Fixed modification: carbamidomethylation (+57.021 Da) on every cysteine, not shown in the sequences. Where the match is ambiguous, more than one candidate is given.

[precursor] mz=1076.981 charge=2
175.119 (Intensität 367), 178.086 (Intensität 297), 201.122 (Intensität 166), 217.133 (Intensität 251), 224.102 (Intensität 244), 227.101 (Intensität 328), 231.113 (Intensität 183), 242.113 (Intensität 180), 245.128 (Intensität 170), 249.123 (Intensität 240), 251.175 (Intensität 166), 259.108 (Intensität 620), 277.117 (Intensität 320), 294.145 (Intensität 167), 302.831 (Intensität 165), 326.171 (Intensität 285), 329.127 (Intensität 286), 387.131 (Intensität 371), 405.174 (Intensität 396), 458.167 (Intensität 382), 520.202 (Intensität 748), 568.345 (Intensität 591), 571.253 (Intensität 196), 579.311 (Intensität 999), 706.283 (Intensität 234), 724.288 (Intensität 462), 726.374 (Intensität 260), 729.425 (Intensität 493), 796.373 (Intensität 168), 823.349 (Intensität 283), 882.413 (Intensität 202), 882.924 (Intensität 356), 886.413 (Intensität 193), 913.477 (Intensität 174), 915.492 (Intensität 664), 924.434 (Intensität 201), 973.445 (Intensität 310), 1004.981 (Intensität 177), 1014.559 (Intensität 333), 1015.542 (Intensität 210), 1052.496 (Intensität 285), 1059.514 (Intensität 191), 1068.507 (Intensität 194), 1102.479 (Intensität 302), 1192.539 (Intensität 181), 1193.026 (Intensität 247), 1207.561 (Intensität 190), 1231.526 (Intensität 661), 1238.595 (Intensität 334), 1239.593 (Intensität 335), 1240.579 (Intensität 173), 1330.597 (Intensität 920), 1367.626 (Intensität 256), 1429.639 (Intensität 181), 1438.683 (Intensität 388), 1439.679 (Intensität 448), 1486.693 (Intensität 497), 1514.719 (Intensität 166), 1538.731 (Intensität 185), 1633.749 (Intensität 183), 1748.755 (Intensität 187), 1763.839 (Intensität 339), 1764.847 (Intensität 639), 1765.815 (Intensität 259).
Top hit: (ac)-YAQDFGVVEESCFPYTAK [0.85]; something else [0.15]
Formula: C98H137N21O32S; Protein's organism: Mus musculus; Measured neutral mass: 2151.947 Da; Stretches of unproven order: Y1-A2, P14-K18
Peak assignments: [(178.086, "a1"), (201.122, "y2-NH3"), (217.133, "internal-FP-CO"), (245.128, "internal-FP"), (249.123, "a2"), (259.108, "b2-H2O"), (277.117, "b2"), (405.174, "b3"), (520.202, "b4"), (579.311, "y5"), (706.283, "b6-H2O"), (724.288, "b6"), (726.374, "y6"), (823.349, "b7"), (886.413, "y7"), (973.445, "y8"), (1102.479, "y9"), (1231.526, "y10"), (1330.597, "y11"), (1429.639, "y12"), (1486.693, "y13"), (1633.749, "y14"), (1748.755, "y15")]

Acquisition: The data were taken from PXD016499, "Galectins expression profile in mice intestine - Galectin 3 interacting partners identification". The sample under study is from Mus musculus. Experimental condition: strain: C57BL/6; material: jejunum enterocytes. Proteins were digested with trypsin. Which fragmentation method? HCD.